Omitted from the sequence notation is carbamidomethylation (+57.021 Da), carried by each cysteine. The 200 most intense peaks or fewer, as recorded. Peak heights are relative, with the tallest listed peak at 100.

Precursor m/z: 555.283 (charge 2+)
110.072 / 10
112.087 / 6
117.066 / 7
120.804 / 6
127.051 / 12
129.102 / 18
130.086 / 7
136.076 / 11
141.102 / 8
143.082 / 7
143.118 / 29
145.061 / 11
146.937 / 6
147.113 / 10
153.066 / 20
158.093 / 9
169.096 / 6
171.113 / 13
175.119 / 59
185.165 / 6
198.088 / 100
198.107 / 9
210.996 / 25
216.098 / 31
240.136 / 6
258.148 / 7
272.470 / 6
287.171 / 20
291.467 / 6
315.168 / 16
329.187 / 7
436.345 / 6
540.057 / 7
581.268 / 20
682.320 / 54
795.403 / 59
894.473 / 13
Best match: GSAVLTYQDR
Confidence: 99%
Formula: C47H76N14O17; Matched intensity: 74%; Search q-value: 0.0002; Measured neutral mass: 1108.551 Da
Labelled peaks:
175.119,y1
581.268,y4
682.320,y5
795.403,y6
894.473,y7
145.061,b2
216.098,b3
315.168,b4
158.093,y1-17
127.051,b2-18
198.088,b3-18
117.066,a2
287.171,a4
143.118,internal AV-28
171.113,internal AV
240.136,internal SAV-18
258.148,internal SAV
112.087,imm(R-17)
136.076,imm(Y)

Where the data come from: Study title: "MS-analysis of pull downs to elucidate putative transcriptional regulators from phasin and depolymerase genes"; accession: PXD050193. Species: Cupriavidus necator H16. Biotinylated promoter DNA on streptavidin magnetic beads pulled down proteins from French-press lysates. Eluates were separated by SDS-PAGE, then in-gel reduced, alkylated and trypsin-digested, and desalted on C18 StageTips. Analysis used a 50 cm C18 nanoLC column on a Q Exactive HF, DDA top10 HCD. Digested with trypsin. Measured on Q Exactive HF. Charge deconvolution was applied to those fragments whose charge was readable.